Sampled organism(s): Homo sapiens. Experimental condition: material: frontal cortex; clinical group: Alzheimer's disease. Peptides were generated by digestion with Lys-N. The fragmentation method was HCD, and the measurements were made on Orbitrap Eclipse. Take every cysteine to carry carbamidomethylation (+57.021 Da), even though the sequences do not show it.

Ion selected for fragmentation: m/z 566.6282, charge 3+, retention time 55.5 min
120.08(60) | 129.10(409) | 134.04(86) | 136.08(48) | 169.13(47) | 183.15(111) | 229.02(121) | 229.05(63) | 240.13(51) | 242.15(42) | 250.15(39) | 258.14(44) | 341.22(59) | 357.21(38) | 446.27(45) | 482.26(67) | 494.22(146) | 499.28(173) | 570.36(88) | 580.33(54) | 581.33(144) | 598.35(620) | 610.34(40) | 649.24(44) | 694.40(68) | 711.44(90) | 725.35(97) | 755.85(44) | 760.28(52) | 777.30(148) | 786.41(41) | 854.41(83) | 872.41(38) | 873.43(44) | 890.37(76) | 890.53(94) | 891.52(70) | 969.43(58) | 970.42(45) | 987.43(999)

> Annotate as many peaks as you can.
{"134.04": "y1+", "649.24": "y5+", "777.30": "y6+", "890.37": "y7+", "987.43": "y8+", "494.22": "y8++", "258.14": "b2+", "499.28": "b4+", "250.15": "b4++", "598.35": "b5+", "711.44": "b6+", "760.28": "y6-NH3+", "969.43": "y8-H2O+", "970.42": "y8-NH3+", "240.13": "b2-H2O+", "482.26": "b4-NH3+", "581.33": "b5-NH3+", "570.36": "a5+", "242.15": "internal IQ", "341.22": "internal IQV", "725.35": "internal PLQRDD"}

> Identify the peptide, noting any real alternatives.
KEIQVIPLQRDDED [firm]